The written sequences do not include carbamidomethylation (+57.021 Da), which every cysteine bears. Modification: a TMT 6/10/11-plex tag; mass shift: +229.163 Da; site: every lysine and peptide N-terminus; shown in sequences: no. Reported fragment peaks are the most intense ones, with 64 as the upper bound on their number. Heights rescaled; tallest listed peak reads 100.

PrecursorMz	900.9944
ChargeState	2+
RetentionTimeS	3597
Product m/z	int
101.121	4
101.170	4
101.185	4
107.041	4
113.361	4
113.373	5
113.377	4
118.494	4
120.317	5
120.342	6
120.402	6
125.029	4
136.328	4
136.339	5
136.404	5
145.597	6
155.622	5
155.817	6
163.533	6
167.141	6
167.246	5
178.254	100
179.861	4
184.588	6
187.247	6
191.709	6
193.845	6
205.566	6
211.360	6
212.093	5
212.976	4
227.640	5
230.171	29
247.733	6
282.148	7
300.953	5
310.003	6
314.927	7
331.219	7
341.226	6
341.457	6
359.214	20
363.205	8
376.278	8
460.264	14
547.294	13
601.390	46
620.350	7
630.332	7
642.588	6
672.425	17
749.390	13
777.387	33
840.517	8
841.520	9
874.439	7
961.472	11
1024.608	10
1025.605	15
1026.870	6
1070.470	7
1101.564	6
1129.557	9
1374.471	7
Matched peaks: y1 +K at 376.278 | y4 +PGA at 601.390 | y5 +A at 672.425 | y7 +PA at 840.517 | y9 +PS at 1024.608 | b1 +Q[Deamidated] at 359.214 | b2 +T at 460.264 | b3 +S at 547.294 | b5 +TE at 777.387 | b6 +P at 874.439 | b7 +S at 961.472 | b9 +PA at 1129.557 | b4-H2O at 630.332 | a1 at 331.219 | a5 at 749.390 | a9 at 1101.564 | internal PSP at 282.148 | cleaved tag at 230.171 | y7 isotope at 841.520
Suggested sequence: Q[Deamidated]TSTEPSPAAPGAK
Probability correct: 0.99
PTMs: deamidation on Q1
Molecular formula: C72[13C]8H131N17[15N]2O27
Calculated monoisotopic mass: 1799.9671 Da
Species: Desulfitobacterium hafniense
Stretches of unproven order: T4-E5, P8-A9, P11-A13

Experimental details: Organism of origin: Desulfitobacterium hafniense DCB-2. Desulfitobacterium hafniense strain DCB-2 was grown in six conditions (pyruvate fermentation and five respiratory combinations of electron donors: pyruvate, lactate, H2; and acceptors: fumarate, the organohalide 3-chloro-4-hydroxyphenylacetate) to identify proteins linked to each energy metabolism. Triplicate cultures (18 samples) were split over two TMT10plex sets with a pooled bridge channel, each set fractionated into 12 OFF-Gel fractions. Digested with trypsin. Precursors were fragmented using HCD; instrument: Orbitrap Fusion Lumos.